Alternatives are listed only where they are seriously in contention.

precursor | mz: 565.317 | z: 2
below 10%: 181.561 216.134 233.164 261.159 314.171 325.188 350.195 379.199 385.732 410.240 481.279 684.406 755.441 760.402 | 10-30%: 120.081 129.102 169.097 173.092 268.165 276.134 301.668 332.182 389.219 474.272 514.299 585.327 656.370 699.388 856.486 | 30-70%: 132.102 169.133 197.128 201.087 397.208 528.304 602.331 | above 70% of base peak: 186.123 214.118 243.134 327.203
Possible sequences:
#1 NVIFQPVAEL - high, 99%
Mods: none
Explained intensity: 83%
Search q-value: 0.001
Taxon: Homo sapiens
Cleavage: one end was not made by the enzyme
Residues the ladder does not order: N1-V2, A8-E9
Fragment annotation:
Imm-F	120.081
y1+	132.102
internal PV-CO	169.133
internal AE-CO	173.092
a2+	186.123
internal PV	197.128
internal AE	201.087
b2+	214.118
internal IF-CO	233.164
y2-H2O+	243.134
internal IF	261.159
internal PVA	268.165
internal FQ	276.134
y3-H2O+	314.171
internal QPV	325.188
b3+	327.203
y3+	332.182
internal IFQ	389.219
internal PVAE	397.208
b4+	474.272
y5+	528.304
b5+	602.331
b6+	699.388

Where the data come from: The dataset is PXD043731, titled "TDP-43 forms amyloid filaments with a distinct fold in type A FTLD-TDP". The biological source of the sample is Homo sapiens. The peptides result from digestion with chymotrypsin. The instrument in this experiment was Orbitrap Eclipse; ions were fragmented by HCD.